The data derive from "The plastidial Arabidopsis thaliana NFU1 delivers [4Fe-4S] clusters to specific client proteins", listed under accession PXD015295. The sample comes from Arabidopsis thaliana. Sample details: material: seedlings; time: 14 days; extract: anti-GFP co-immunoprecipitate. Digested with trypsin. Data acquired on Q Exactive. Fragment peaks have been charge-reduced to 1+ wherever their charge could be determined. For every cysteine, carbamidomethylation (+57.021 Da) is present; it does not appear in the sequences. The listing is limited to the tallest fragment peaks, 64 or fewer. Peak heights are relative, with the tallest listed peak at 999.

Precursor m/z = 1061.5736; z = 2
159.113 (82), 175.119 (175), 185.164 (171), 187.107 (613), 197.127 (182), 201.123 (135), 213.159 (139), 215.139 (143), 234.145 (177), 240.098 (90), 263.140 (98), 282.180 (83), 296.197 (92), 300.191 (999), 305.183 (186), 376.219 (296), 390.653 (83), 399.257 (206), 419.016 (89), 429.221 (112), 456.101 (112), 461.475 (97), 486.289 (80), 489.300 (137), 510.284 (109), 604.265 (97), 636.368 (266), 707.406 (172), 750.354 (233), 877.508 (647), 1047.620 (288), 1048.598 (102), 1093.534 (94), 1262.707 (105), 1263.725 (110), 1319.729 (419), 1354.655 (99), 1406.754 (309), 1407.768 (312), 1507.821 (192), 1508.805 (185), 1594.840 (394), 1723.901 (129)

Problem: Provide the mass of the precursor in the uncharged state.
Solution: Using (m/z − 1.00728) × 2, the mass is 2121.133 Da.

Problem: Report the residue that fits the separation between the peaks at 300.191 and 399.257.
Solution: The residue matching the gap of 99.066 is valine (V), residue mass 99.068.

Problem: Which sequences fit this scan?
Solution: SVLVESTSGNTGIGLAFIAASK (0.99)

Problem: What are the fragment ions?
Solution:
a2	159.113
internal-VL-CO	185.164
b2	187.107
internal-VL	213.159
y2	234.145
b3-H2O	282.180
b3	300.191
y3	305.183
y4	376.219
b4	399.257
y5	489.300
b5-H2O	510.284
y6	636.368
y7	707.406
y9	877.508
y11	1047.620
y13	1262.707
y14	1319.729
y15	1406.754
y15 M+1	1407.768
y16	1507.821
y17	1594.840
y18	1723.901

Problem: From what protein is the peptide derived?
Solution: Cysteine synthase, chloroplastic/chromoplastic (OASB, P47999), residues 138 to 159.